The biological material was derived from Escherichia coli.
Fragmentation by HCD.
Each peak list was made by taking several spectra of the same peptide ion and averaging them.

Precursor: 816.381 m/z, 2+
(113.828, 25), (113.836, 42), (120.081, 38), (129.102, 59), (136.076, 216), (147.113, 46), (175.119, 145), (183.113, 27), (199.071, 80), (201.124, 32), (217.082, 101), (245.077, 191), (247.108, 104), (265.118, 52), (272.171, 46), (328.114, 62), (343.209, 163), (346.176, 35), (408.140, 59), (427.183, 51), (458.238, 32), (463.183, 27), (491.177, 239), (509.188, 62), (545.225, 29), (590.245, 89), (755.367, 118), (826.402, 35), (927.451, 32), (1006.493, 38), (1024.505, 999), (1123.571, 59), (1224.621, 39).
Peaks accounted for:
y1	175.119
y2	272.171
y3	343.209
y4	458.238
y7	755.367
y8	826.402
y9	927.451
y10	1024.505
y11	1123.571
y12	1224.621
b2	245.077
b3	408.140
b4	509.188
y10-H2O	1006.493
b4-H2O	491.177
b5-H2O	590.245
a2	217.082
TV-H2O internal	183.113
TV internal	201.124
YT-H2O internal	247.108
YT internal	265.118
immonium Y	136.076
Interpretation: N(+0.98)EYTVPTAPAEDAPR
Match confidence: firm
Could also be: none in contention
Share of listed intensity explained: 85%
Bonds covered: 11 of 14
Source protein: Biosynthetic arginine decarboxylase (speA, P21170)
Species: Escherichia coli